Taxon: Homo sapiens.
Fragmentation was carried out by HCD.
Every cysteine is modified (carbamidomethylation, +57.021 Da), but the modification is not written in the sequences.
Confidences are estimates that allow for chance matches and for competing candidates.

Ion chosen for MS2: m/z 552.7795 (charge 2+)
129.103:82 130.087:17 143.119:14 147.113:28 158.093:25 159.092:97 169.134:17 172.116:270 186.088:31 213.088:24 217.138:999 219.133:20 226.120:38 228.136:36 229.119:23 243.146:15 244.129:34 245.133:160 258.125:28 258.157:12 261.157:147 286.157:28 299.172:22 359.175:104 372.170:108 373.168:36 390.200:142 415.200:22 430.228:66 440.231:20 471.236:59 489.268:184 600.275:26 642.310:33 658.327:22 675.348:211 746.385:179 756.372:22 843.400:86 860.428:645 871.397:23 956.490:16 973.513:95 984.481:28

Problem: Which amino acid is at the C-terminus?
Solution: Residue: lysine (K).

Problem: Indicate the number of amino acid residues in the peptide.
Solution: The peptide is 9 residues long.

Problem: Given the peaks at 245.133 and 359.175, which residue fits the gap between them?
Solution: For a gap of 114.042, the match is asparagine (N), with residue mass 114.043.

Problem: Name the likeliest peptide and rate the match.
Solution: MINAWVENK
Match confidence: high
Not ruled out: none found

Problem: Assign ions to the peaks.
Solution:
129.103	y1-H2O
130.087	y1-NH3
147.113	y1
158.093	int(NA-CO)
159.092	Imm-W
186.088	int(NA)
217.138	a2
228.136	int(IN)
229.119	int(VE)
243.146	y2-H2O
244.129	y2-NH3
245.133	b2
258.125	int(AW)
261.157	y2
286.157	int(WV)
299.172	int(INA)
359.175	b3
372.170	int(NAW)
373.168	y3-NH3
390.200	y3
415.200	int(WVE)
471.236	int(NAWV)
489.268	y4
658.327	y5-NH3
675.348	y5
746.385	y6
843.400	y7-NH3
860.428	y7
956.490	y8-NH3
973.513	y8

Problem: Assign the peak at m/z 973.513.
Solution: That peak, m/z 973.513, is y8: the last 8 residues (INAWVENK), charge 1+.